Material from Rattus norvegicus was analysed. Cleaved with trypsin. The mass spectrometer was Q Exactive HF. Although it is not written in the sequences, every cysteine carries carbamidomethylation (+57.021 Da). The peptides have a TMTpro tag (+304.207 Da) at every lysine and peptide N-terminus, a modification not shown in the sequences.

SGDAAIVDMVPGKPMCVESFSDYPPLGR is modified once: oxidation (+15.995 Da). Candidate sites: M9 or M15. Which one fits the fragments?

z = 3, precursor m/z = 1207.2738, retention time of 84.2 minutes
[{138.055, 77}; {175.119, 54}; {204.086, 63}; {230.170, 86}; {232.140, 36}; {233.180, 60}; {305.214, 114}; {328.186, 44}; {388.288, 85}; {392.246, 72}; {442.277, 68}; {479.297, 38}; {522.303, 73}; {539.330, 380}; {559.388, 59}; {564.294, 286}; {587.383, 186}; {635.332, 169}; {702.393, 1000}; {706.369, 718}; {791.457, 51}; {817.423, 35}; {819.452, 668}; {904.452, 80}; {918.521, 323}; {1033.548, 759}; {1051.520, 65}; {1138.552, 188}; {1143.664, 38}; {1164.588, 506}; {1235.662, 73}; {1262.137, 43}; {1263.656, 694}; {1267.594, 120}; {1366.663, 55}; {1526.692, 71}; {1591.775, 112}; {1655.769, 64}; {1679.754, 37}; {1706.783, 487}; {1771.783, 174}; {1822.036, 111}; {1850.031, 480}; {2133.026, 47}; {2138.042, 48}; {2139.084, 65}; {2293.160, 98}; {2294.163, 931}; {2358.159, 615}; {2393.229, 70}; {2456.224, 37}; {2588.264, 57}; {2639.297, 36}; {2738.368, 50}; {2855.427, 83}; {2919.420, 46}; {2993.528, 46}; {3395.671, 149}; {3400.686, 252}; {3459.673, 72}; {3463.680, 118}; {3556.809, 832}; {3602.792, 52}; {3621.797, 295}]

M15 bears the modification, and the peptide is SGDAAIVDMVPGKPM[Oxidation]CVESFSDYPPLGR. M15, not M9, is consistent with b9 at 1164.588, b10 at 1263.656 and b13 at 1850.031.

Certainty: almost certain
Fragment assignments: 175.12 y1; 232.14 y2; 442.28 y4; 539.33 y5; 702.39 y6; 817.42 y7; 904.45 y8; 1051.52 y9; 1138.55 y10; 1267.59 y11; 1366.66 y12; 1526.69 y13; 2456.22 y19; 392.25 b1; 564.29 b3; 635.33 b4; 706.37 b5; 819.45 b6; 918.52 b7; 1033.55 b8; 1164.59 b9; 1263.66 b10; 1850.03 b13; 522.30 y5-NH3; 1706.78 y15-CH4SO; 2139.08 y16-CH4SO; 2293.16 y18-CH4SO; 791.46 a6; 1235.66 a10; 1822.04 a13; 328.19 int(IVD); 587.38 int(PGK); 305.21 tag ion